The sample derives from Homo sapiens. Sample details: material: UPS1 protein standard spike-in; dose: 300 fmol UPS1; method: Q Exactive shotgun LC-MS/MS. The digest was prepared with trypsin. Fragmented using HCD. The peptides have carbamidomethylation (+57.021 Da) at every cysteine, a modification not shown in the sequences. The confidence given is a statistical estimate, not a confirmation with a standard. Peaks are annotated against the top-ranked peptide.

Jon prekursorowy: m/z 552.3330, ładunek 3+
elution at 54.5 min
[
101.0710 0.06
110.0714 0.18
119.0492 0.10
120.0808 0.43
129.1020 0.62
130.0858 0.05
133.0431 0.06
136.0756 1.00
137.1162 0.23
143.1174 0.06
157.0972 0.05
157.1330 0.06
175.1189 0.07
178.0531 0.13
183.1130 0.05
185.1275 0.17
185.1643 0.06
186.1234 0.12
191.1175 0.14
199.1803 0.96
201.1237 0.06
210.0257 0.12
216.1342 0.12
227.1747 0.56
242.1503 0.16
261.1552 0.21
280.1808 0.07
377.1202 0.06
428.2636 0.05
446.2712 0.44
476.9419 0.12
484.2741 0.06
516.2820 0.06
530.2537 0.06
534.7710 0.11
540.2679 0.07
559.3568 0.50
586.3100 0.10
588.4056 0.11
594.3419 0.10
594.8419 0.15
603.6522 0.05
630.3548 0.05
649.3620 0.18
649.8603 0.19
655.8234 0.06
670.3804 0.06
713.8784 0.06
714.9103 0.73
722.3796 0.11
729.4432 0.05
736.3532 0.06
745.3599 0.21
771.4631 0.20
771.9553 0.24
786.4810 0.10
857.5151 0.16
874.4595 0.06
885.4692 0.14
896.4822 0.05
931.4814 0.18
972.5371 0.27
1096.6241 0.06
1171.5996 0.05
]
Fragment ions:
y3+ 261.1552
y5+ 446.2712
y6+ 559.3568
y6++ 280.1808
y9+ 786.4810
y10+ 857.5151
y11+ 972.5371
y13++ 594.3419
y15++ 714.9103
y15+++ 476.9419
y16++ 771.4631
b2+ 227.1747
b11+ 1096.6241
y1-H2O+ 129.1020
y1-NH3+ 130.0858
y2-H2O+ 186.1234
y14-H2O++ 649.3620
y14-NH3++ 649.8603
a2+ 199.1803
internal SK 216.1342
internal LQ 242.1503
imm Q 101.0710
y13++ isotope 594.8419
Candidate: ILLQSKN[+0.9840]AGAVIGKGGK
Estimated probability: 0.99
Other contenders: -
Share of listed intensity explained: 55%
Backbone bonds with an ion: 9 of 16
Protein match: Heterogeneous nuclear ribonucleoprotein K (HNRNPK, P61978)
Position in protein: 47-63
Taxon: Homo sapiens
Precursor neutral mass: 1653.977 Da
Residues the ladder does not order: L3-Q4, S5-K6, G9-V11, G13-K14, G15-K17